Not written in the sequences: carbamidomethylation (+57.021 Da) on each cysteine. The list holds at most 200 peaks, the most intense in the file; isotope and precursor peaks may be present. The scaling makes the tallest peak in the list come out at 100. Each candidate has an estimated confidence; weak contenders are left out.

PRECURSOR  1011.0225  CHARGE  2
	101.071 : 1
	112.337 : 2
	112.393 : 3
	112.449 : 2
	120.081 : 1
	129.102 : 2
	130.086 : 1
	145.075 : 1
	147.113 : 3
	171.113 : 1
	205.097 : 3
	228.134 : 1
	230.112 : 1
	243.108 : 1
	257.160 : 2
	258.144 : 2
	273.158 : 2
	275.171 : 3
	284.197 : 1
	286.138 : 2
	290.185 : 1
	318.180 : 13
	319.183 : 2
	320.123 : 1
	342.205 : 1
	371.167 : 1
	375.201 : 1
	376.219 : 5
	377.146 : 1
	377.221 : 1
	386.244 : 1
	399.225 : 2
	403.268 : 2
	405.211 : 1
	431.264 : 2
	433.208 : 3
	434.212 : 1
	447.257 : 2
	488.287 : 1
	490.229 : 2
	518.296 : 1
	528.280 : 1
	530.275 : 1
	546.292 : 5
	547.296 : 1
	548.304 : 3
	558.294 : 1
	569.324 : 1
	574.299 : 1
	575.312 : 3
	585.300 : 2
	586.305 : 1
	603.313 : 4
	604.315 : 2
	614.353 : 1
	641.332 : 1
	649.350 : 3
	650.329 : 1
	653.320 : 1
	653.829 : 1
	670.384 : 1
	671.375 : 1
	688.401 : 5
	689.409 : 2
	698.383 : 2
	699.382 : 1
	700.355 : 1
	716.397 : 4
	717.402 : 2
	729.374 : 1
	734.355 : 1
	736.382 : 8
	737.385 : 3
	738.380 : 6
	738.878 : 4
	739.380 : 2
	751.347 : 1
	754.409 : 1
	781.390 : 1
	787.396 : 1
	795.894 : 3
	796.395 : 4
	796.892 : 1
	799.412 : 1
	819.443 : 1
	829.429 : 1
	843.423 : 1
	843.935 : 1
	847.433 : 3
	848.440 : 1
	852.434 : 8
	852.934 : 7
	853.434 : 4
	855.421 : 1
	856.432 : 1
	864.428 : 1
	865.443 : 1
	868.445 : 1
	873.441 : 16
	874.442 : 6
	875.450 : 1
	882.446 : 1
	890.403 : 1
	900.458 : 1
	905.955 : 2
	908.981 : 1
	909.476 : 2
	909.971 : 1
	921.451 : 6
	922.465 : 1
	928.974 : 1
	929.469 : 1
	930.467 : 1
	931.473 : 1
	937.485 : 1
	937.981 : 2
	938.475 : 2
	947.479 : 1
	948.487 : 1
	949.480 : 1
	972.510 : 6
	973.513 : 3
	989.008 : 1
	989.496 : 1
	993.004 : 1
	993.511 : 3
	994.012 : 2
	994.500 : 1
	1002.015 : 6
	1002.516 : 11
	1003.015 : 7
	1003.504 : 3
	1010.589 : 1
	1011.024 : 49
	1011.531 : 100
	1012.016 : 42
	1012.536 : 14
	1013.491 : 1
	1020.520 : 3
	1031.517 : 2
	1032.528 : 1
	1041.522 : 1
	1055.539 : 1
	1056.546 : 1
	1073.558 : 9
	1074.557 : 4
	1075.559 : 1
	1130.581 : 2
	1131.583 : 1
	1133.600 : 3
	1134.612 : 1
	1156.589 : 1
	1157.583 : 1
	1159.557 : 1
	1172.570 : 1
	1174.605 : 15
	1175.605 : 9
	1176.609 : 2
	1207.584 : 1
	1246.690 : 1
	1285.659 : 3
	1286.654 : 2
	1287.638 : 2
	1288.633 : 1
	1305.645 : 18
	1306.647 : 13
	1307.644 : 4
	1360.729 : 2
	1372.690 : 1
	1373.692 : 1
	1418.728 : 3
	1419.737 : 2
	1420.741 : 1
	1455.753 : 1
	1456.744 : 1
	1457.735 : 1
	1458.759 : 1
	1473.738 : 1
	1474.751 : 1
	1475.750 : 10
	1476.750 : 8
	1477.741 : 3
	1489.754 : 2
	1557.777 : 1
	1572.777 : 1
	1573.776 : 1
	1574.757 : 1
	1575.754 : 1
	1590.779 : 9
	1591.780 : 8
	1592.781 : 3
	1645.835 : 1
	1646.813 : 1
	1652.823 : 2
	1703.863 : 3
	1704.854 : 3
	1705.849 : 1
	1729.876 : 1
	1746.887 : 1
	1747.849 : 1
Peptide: FGILDGLMTTVHSTTATQK
Estimated confidence: confident, 99%
Calculated mass: 2020.0299 Da
Precursor mass error: +0.3 ppm
Share of listed intensity explained: 78%
Bonds covered: 18 of 18
Neutral mass: 2020.030 Da
Stretches of unproven order: none
Peak labels: 101.071 is Q immonium | 120.081 is F immonium | 129.102 is y1-18 | 130.086 is y1-17 | 147.113 is y1 | 171.113 is internal GI | 205.097 is b2 | 230.112 is internal TQ | 257.160 is y2-18 | 258.144 is y2-17 | 275.171 is y2 | 284.197 is internal GIL | 286.138 is internal LDG | 290.185 is a3 | 318.180 is b3 | 319.183 is b3 13C | 342.205 is internal ILD | 376.219 is y3 | 377.221 is y3 13C | 399.225 is internal GILD | 403.268 is a4 | 431.264 is b4 | 433.208 is internal MTTV | 434.212 is internal MTTV 13C | 447.257 is y4 | 518.296 is a5 | 528.280 is b5-18 | 546.292 is b5 | 547.296 is b5 13C | 548.304 is y5 | 585.300 is b6-18 | 586.305 is b6-18 13C | 603.313 is b6 | 604.315 is b6 13C | 649.350 is y6 | 653.320 is y12(2+) | 688.401 is a7 | 689.409 is a7 13C | 698.383 is b7-18 | 699.382 is b7-18 13C | 716.397 is b7 | 717.402 is b7 13C | 729.374 is y14-18(2+) | 736.382 is y7 | 737.385 is y7 13C | 738.380 is y14(2+) | 738.878 is y14(2+) 13C | 739.380 is y14(2+) 13C2 | 795.894 is y15(2+) | 796.395 is y15(2+) 13C | 796.892 is y15(2+) 13C2 | 819.443 is a8 | 829.429 is b8-18 | 843.423 is y16-18(2+) | 847.433 is b8 | 848.440 is b8 13C | 852.434 is y16(2+) | 852.934 is y16(2+) 13C | 853.434 is y16(2+) 13C2 | 873.441 is y8 | 874.442 is y8 13C | 875.450 is y8 13C2 | 900.458 is y17-17(2+) | 908.981 is y17(2+) | 909.476 is y17(2+) 13C | 909.971 is y17(2+) 13C2 | 930.467 is b9-18 | 931.473 is b9-18 13C | 937.485 is y18(2+) | 937.981 is y18(2+) 13C | 938.475 is y18(2+) 13C2 | 948.487 is b9 | 972.510 is y9 | 973.513 is y9 13C | 1002.015 is p-18(2+) | 1002.516 is p-17(2+) | 1003.015 is p-17(2+) 13C | 1011.024 is p(2+) | 1011.531 is p(2+) 13C | 1031.517 is b10-18 | 1032.528 is b10-18 13C | 1055.539 is y10-18 | 1056.546 is y10-18 13C | 1073.558 is y10 | 1074.557 is y10 13C | 1075.559 is y10 13C2 | 1130.581 is b11-18 | 1131.583 is b11-18 13C | 1156.589 is y11-18 | 1157.583 is y11-18 13C | 1174.605 is y11 | 1175.605 is y11 13C | 1176.609 is y11 13C2 | 1285.659 is b12 | 1286.654 is b12 13C | 1287.638 is y12-18 | 1288.633 is y12-18 13C | 1305.645 is y12 | 1306.647 is y12 13C | 1307.644 is y12 13C2 | 1372.690 is b13 | 1373.692 is b13 13C | 1418.728 is y13 | 1419.737 is y13 13C | 1420.741 is y13 13C2 | 1457.735 is y14-18 | 1473.738 is b14 | 1474.751 is b14 13C | 1475.750 is y14 | 1476.750 is y14 13C | 1477.741 is y14 13C2 | 1572.777 is y15-18 | 1573.776 is y15-18 13C | 1590.779 is y15 | 1591.780 is y15 13C | 1592.781 is y15 13C2 | 1645.835 is b16 | 1703.863 is y16 | 1704.854 is y16 13C | 1705.849 is y16 13C2

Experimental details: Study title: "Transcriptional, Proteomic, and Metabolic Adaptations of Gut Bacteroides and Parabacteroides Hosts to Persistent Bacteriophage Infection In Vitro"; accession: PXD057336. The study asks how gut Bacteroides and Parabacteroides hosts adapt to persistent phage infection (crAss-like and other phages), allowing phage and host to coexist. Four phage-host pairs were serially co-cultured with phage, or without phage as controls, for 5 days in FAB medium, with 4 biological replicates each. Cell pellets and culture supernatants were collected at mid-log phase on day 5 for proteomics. Peptides were generated by digestion with trypsin. Acquisition: HCD on Orbitrap Exploris 480.